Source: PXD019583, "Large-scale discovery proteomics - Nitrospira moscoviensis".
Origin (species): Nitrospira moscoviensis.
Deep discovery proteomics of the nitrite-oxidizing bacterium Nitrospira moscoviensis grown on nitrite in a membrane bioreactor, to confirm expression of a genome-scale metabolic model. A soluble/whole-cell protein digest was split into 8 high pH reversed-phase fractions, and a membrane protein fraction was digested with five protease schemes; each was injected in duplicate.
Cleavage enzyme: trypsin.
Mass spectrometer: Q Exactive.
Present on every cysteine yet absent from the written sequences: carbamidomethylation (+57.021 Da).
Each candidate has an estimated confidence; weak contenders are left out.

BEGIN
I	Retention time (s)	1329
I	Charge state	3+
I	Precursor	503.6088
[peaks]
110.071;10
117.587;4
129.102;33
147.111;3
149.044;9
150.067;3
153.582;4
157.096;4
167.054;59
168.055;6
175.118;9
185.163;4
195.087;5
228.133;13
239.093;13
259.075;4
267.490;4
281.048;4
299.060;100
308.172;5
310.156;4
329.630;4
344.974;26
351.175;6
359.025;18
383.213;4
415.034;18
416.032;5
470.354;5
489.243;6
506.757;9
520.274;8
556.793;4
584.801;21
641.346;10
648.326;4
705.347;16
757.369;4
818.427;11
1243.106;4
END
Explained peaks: 110.071 -> H immonium | 175.118 -> y_1 | 228.133 -> b_3 | 351.175 -> int(GVGH) | 383.213 -> y_3 | 506.757 -> y_9++ | 520.274 -> y_4 | 584.801 -> y_11++ | 641.346 -> y_12++ | 648.326 -> y_5 | 705.347 -> y_6 | 818.427 -> y_7
Candidate sequences:
* AGVIGVGHLGQHHAR | 99%
Elemental formula: C65H105N25O17; Precursor mass error: -4.9 ppm; Explained intensity: 25%; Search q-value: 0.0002; Protein match: Putative Oxidoreductase, Gfo/Idh/MocA family (NITMOv2_3534, A0A0K2GG66); Location: 6-20; Protein's organism: Nitrospira moscoviensis